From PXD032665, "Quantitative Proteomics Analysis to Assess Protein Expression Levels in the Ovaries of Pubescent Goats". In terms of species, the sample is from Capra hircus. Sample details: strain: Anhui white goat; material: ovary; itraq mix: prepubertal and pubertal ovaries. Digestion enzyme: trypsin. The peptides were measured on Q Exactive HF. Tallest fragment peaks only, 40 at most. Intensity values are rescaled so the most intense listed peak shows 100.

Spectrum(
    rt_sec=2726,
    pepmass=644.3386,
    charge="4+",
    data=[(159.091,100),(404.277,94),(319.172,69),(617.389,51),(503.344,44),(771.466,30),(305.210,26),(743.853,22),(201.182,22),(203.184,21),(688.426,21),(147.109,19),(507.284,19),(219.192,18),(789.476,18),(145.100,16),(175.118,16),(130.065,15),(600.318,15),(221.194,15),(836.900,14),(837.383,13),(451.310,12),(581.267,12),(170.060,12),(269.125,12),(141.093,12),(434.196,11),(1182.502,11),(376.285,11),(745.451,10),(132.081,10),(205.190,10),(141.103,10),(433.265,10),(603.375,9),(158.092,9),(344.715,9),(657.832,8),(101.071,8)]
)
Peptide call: (+304.21)-VVNATLWGDDADK(+304.21)FDGSR (secure, 99%)
Modifications: an iTRAQ 8-plex tag on the N-terminus and an iTRAQ 8-plex tag on K13
Elemental formula: C99[13C]14H176N30[15N]2O36
Calculated monoisotopic mass: 2573.3335 Da
Precursor error: -3.2 ppm
Explained intensity: 68%
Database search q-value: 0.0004
Protein's organism: Capra hircus
Measured neutral mass: 2573.325 Da
Assignments:
158.092: y_1-17
159.091: immonium W
175.118: y_1
305.210: cleaved tag
319.172: y_3
376.285: a_1
404.277: b_1
434.196: y_4
503.344: b_2
507.284: y_6(2+)
581.267: y_5
600.318: y_8(2+)
617.389: b_3
657.832: y_9(2+)
688.426: b_4
743.853: y_11(2+)
771.466: b_5-18
789.476: b_5
836.900: y_12(2+)